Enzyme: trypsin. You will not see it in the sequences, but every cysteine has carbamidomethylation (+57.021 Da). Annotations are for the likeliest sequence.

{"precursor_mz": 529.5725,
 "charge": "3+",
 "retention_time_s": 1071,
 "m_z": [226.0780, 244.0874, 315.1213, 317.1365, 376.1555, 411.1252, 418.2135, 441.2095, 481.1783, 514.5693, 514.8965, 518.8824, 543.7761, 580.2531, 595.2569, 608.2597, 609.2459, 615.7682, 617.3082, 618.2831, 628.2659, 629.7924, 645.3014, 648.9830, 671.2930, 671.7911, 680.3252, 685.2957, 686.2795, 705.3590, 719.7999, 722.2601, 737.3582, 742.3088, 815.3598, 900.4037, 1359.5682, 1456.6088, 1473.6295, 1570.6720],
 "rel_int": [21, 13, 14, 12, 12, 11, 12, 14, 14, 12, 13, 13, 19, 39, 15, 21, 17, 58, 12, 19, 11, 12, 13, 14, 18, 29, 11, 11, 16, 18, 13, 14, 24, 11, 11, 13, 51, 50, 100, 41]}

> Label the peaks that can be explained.
580.2531 [y10^2]; 609.2459 [y5]; 615.7682 [y11^2]; 671.2930 [y12-H2O^2]; 671.7911 [y12-NH3^2]; 737.3582 [y6]; 900.4037 [y7]; 1359.5682 [y12]; 1456.6088 [y13-NH3]; 1473.6295 [y13]

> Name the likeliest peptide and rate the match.
* INEAAMGYKDDMTK	0.99

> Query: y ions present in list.
y5, y6, y7, y10, y11, y12 and y13.